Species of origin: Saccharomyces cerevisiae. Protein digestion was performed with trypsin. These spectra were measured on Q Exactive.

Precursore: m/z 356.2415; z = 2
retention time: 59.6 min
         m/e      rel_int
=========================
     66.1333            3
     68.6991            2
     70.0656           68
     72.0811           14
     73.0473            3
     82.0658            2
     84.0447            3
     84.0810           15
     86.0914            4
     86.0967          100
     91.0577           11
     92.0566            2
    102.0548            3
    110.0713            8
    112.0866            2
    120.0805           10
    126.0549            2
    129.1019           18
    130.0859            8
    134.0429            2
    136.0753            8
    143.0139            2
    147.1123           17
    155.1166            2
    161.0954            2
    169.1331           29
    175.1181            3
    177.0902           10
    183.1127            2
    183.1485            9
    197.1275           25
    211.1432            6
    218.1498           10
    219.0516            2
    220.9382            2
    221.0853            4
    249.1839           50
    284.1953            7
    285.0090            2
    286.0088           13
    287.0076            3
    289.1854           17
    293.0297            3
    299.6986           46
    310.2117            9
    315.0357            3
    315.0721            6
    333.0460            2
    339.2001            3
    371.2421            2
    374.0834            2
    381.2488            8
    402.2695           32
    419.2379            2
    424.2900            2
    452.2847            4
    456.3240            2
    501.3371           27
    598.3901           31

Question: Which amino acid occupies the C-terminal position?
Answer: Lysine, symbol K.

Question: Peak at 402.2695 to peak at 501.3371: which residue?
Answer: Spacing 99.0676 -> valine (V), residue mass 99.0684.

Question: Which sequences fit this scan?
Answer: LPVIAAK (99%)

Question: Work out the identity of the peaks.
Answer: 70.0656 (P immonium), 72.0811 (V immonium), 84.0810 (K-NH3 immonium), 86.0967 (L/I immonium), 129.1019 (y1-H2O), 130.0859 (y1-NH3), 147.1123 (y1), 169.1331 (int PV-CO), 183.1485 (a2), 197.1275 (int PV), 211.1432 (b2), 218.1498 (y2), 284.1953 (int VIA), 289.1854 (y3), 299.6986 (y6^2+), 310.2117 (b3), 381.2488 (int PVIA), 402.2695 (y4), 452.2847 (int PVIAA), 501.3371 (y5), 598.3901 (y6)

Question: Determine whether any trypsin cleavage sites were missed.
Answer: No missed cleavages.

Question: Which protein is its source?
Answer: Citrate synthase, peroxisomal (CIT2, P08679), residues 202 to 208.